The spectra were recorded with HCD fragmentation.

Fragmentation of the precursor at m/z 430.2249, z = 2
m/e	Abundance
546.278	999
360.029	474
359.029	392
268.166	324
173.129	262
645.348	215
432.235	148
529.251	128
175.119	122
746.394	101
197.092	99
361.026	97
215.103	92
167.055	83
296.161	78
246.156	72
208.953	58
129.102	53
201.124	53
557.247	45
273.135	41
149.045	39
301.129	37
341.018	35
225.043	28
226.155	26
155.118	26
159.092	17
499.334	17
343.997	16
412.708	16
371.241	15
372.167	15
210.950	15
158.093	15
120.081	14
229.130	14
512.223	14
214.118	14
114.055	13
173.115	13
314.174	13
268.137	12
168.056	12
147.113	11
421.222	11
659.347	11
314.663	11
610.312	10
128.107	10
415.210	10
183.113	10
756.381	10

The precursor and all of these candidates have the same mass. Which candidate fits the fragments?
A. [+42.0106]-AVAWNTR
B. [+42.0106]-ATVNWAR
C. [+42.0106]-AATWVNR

The answer is B. b and y ions that find a matching peak: 3 for A, 9 for B and 3 for C.

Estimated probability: 99%
Fragment assignments:
114.055,b1
158.093,y1-NH3
159.092,imm(W)
173.129,internal TV-CO
175.119,y1
183.113,internal TV-H2O
197.092,b2-H2O
201.124,internal TV
214.118,internal VN
215.103,b2
229.130,y2-NH3
246.156,y2
273.135,internal NW-CO
296.161,b3-H2O
301.129,internal NW
314.174,b3
314.663,y5-NH3^2
372.167,internal NWA
415.210,y3-NH3
421.222,precursor-H2O^2
432.235,y3
529.251,y4-NH3
546.278,y4
645.348,y5
746.394,y6